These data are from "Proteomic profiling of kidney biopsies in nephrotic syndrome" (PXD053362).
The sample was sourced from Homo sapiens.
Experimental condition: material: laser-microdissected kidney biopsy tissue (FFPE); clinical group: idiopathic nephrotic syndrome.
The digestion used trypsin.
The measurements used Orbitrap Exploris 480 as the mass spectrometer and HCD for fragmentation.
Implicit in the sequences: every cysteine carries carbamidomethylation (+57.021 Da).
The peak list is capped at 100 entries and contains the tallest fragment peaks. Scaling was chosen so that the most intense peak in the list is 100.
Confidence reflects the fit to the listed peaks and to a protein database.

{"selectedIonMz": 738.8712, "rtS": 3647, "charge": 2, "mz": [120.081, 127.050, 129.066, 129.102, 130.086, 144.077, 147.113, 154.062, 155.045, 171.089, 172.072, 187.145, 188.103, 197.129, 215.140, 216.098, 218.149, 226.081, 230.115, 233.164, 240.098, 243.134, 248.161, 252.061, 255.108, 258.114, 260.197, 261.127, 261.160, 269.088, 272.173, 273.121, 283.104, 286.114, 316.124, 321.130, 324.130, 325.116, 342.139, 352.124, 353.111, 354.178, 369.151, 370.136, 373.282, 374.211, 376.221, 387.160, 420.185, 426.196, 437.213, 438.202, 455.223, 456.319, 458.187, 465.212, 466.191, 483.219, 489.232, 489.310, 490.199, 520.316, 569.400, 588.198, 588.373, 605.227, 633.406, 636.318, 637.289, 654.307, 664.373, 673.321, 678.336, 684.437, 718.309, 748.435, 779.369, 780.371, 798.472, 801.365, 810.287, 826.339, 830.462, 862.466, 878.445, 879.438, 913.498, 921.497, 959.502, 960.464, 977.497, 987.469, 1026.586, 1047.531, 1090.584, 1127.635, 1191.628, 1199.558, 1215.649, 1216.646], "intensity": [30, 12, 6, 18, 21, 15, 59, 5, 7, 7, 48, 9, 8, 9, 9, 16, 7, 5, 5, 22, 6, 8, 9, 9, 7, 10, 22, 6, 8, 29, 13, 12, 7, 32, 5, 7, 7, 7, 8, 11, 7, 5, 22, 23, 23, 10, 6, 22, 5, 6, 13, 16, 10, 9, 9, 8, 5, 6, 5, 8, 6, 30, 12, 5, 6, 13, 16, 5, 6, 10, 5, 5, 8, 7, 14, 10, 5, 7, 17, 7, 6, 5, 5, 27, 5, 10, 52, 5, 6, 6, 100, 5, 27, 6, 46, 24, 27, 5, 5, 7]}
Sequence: NGNTLDNDIM[+15.9949]LIK 99%
Mods: oxidation on M10
Monoisotopic mass: 1475.7290 Da
Explained intensity: 65%
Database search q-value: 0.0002
From protein: Trypsin (P00761)
Neutral mass: 1475.728 Da
Cleavage: one end was not made by the enzyme
Peak labels: 129.102 is y1-H2O+ | 130.086 is y1-NH3+ | 144.077 is a2+ | 147.113 is y1+ | 154.062 is b2-H2O+ | 155.045 is b2-NH3+ | 172.072 is b2+ | 187.145 is internal-TL-CO | 188.103 is internal-NT-CO | 197.129 is internal-TL-H2O | 215.140 is internal-TL | 216.098 is internal-NT | 255.108 is internal-GNT-H2O | 260.197 is y2+ | 261.127 is internal-IM[+15.9949] | 269.088 is b3-NH3+ | 273.121 is internal-GNT | 286.114 is b3+ | 369.151 is b4-H2O+ | 370.136 is b4-NH3+ | 373.282 is y3+ | 374.211 is internal-IM[+15.9949]L | 387.160 is b4+ | 456.319 is y4-CH4SO+ | 458.187 is internal-LDND | 483.219 is b5-NH3+ | 490.199 is internal-NDIM[+15.9949] | 520.316 is y4+ | 569.400 is y5-CH4SO+ | 633.406 is y5+ | 748.435 is y6+ | 798.472 is y7-CH4SO+ | 826.339 is b8-H2O+ | 862.466 is y7+ | 913.498 is y8-CH4SO+ | 960.464 is y8-NH3+ | 977.497 is y8+ | 1026.586 is y9-CH4SO+ | 1090.584 is y9+ | 1127.635 is y10-CH4SO+ | 1191.628 is y10+